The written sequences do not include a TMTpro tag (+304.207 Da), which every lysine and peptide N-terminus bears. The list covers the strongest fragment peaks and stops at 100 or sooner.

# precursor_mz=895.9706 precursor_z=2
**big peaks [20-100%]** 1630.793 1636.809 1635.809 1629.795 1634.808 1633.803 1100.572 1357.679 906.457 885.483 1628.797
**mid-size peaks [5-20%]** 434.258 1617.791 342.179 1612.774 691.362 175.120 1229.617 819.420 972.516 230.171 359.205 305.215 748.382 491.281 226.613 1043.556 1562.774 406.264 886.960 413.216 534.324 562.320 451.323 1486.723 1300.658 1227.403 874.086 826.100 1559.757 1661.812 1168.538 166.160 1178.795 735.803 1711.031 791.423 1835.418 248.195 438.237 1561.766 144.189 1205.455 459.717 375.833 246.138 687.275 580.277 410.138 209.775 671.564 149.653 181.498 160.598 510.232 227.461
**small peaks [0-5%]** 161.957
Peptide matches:
* EGAEGASPSLSAAPSR	secure
Modified residues: only the fixed ones | Theoretical neutral mass: 1789.9131 Da | Mass error: +7.6 ppm | Bonds covered: 9 of 15 | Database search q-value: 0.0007 | Precursor neutral mass: 1789.927 Da
Fragment annotation: y1 (175.120), tag ion (305.215), y3-NH3 (342.179), y3 (359.205), a1 (406.264), y4-NH3 (413.216), b1 (434.258), b2 (491.281), a3 (534.324), b3 (562.320), b4 (691.362), b5 (748.382), a6 (791.423), b6 (819.420), y9 (885.483), prec-H2O++ (886.960), b7 (906.457), y10 (972.516), y11 (1043.556), y12 (1100.572), y13 (1229.617), y14 (1300.658), y15 (1357.679)

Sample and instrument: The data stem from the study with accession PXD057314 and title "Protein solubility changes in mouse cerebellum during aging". Species: Mus musculus. Enzyme used for proteolysis: trypsin. The instrument was Orbitrap Exploris 480, and the fragmentation method was HCD.